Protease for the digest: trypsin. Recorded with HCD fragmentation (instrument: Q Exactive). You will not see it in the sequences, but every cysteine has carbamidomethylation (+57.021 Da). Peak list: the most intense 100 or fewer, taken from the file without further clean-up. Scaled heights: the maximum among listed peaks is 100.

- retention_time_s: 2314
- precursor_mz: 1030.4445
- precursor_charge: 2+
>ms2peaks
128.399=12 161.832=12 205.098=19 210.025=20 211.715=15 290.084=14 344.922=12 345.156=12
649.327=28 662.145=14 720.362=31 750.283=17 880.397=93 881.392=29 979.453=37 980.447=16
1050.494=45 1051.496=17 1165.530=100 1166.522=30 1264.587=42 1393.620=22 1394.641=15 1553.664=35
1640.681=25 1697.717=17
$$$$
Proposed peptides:
- FGASGSCEVDAVCATQSGTR: 0.99
Elemental formula: C81H130N26O33S2 | Calculated monoisotopic mass: 2058.8735 Da | Error: +0.5 ppm | Explained intensity: 72% | Cleavages seen: 12 of 19 | Peptide ends: one end was not made by the enzyme | Order not fixed by the main ion series: F1-G2, A3-S4, G5-S6, T15-Q16, S17-R20
Assignments:
- y6, 649.327
- y7, 720.362
- y8, 880.397
- y9, 979.453
- y10, 1050.494
- y11, 1165.530
- y12, 1264.587
- y13, 1393.620
- y14, 1553.664
- y16, 1697.717
- b2, 205.098
- b16, 1640.681
- b4-H2O, 345.156
- y10 M+1, 1051.496